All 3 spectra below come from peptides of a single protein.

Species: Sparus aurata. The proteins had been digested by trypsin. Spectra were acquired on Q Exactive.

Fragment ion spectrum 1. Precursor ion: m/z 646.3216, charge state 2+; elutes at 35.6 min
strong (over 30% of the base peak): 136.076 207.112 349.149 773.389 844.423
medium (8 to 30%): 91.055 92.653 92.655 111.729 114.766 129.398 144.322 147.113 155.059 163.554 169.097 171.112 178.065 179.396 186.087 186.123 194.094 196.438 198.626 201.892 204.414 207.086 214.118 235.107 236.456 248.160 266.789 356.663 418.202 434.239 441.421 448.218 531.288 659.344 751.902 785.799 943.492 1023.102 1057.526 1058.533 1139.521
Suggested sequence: YANVANQLNER, probability 0.99
Fragment assignments: 136.076: imm(Y), 171.112: VA internal, 186.087: AN internal, 186.123: NV-28 internal, 207.112: a2, 214.118: NV internal, 235.107: b2, 349.149: b3, 418.202: y3, 448.218: b4, 531.288: y4, 659.344: y5, 773.389: y6, 844.423: y7, 943.492: y8, 1057.526: y9, 1058.533: y9 13C

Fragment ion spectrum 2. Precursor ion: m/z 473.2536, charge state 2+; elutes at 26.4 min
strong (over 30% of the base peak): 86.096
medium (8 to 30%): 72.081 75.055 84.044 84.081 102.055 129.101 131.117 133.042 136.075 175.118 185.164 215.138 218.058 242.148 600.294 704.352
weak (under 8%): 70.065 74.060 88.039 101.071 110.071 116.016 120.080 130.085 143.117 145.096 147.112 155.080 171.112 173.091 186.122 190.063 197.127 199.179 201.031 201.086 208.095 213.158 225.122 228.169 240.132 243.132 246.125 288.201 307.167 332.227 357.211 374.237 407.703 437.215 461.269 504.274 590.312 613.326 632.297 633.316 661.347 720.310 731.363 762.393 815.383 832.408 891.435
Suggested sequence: IQAESELR, probability 0.99
Fragment assignments: 84.044: imm(E-18), 86.096: imm(L/I), 101.071: imm(Q), 102.055: imm(E), 175.118: y1, 225.122: b2-17, 242.148: b2, 288.201: y2, 407.703: y7-18^2, 504.274: y4, 633.316: y5, 704.352: y6, 815.383: y7-17, 832.408: y7

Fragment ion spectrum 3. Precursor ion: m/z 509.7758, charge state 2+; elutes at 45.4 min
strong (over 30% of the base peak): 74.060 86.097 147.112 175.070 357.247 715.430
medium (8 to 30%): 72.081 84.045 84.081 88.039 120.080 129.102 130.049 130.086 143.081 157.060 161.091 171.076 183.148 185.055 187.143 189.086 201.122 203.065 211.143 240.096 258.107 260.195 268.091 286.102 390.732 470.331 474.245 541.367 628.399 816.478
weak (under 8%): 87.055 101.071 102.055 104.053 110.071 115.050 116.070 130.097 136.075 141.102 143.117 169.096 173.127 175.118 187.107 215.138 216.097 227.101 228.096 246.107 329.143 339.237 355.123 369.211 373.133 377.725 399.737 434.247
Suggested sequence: DSTSSALPLK, probability 0.99
Fragment assignments: 74.060: imm(T), 84.081: imm(K-17), 86.097: imm(L/I), 88.039: a1, 129.102: y1-18, 130.086: y1-17, 147.112: y1, 161.091: ST-28 internal, 171.076: ST-18 internal, 175.070: a2, 183.148: LP-28 internal, 185.055: b2-18, 189.086: ST internal, 203.065: b2, 211.143: LP internal, 228.096: SSA-18 internal, 246.107: SSA internal, 260.195: y2, 286.102: b3-18, 339.237: y3-18, 357.247: y3, 369.211: SALP internal, 373.133: b4-18, 399.737: y8-18^2, 470.331: y4, 541.367: y5, 628.399: y6, 715.430: y7, 816.478: y8

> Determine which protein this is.
Envoplakin a (evpla, A0A671YGU6).